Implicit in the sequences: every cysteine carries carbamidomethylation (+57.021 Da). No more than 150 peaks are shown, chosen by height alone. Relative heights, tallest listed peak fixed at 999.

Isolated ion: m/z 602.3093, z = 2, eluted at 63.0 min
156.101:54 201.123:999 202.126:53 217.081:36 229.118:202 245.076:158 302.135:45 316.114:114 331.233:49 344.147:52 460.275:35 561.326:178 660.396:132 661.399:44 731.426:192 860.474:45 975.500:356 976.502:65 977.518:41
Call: DIDEAVTEALK
Est. probability: 0.99
Mods: none
Molecular formula: C51H86N12O21
Theoretical neutral mass: 1202.6030 Da
Share of listed intensity explained: 97%
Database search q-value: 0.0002
Protein match: Glutathione hydrolase (GGT1, A0A8P0P4U8)
Precursor neutral mass: 1202.604 Da
Stretches of unproven order: D1-I2, A9-K11
Labelled peaks: 201.123 is a2 | 202.126 is a2 isotope | 217.081 is DE-CO internal | 229.118 is b2 | 245.076 is DE internal | 302.135 is TEA internal | 316.114 is DEA internal | 331.233 is y3 | 344.147 is b3 | 460.275 is y4 | 561.326 is y5 | 660.396 is y6 | 661.399 is y6 isotope | 731.426 is y7 | 860.474 is y8 | 975.500 is y9 | 976.502 is y9 isotope

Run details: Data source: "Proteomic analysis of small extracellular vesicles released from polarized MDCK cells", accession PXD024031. Sample organism: Canis lupus familiaris. Sample conditions: strain: MDCK; material: small extracellular vesicles (100,000 g pellet) from conditioned medium; medium: culture medium without fetal bovine serum. Protein cleavage by trypsin. Measurements were performed with Q Exactive as the instrument.